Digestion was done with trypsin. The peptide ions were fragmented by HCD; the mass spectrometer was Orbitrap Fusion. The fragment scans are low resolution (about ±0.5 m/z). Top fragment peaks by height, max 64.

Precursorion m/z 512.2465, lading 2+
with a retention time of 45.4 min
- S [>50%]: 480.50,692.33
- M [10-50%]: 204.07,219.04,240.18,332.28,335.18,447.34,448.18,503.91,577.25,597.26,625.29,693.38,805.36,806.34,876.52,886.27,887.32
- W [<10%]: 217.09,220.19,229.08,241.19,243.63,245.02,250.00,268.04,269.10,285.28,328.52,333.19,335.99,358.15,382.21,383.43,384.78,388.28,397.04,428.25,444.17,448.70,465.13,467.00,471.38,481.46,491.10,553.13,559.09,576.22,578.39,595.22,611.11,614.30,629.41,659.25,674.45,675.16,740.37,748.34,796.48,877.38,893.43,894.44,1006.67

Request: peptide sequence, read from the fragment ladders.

A precursor at m/z 512.2465 with charge 2+ means a neutral mass of 1022.478 Da.

The y series goes from the C-terminus, and its starting value is water plus a proton (19.018):
y2 204.07: +185.05 = possibly A + N, or G + K/Q (order not shown)
y3 335.18: +131.11 = M
y5 577.25: +242.07 = possibly E + L/I, or K/Q + N (order not shown)
y6 692.33: +115.08 = D
y7 805.36: +113.03 = L/I
y8 876.52: +71.16 = A
Delta mass, final y ion to intact peptide (MH+): 146.97 = maybe F, or M(+15.99)

b series, read from the N-terminus, beginning at a proton (1.007):
b2 219.04: +218.03 = possibly A + F, or A + M(+15.99), or C + D, or M + S (order not shown)
b3 332.28: +113.24 = L/I
b5 576.22: +243.94 = possibly D + E, or F + P, or L/I + M, or M(+15.99) + P (order not shown)
b ion 877.38: +301.16 = possibly D + W (order not shown)
Interval from the last b ion to the full peptide (MH+ less H2O): 128.10 = K/Q

Between the cleavages of b 576.22 and y 577.25, by the precursor mass: 128.98 = E
Between the cleavages of b 576.22 and y 335.18, by the precursor mass: 113.09 = L/I
Between the cleavages of b 877.38 and y 204.07, by the precursor mass: 56.96 = G

Putting the steps together: [146.97 Da]ALDELMG(K/Q). This is not a full sequence. L stands for leucine or isoleucine, which have the same mass.

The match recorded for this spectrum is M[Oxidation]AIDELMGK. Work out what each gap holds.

M[Oxidation] accounts for the 146.97 gap (calc. 147.035).
Whole peptide: calculated 1022.478 Da, measured 1022.478.

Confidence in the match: secure, 99%
Annotation: y6 = 692.33, y7 = 805.36, y2 = 204.07, y3 = 335.18, y6 iso1 = 693.38, y8 = 876.52, b2 = 219.04, y5 = 577.25, y7 iso1 = 806.34, b3 = 332.28, y5 iso1 = 578.39, b5 = 576.22, b8 = 877.38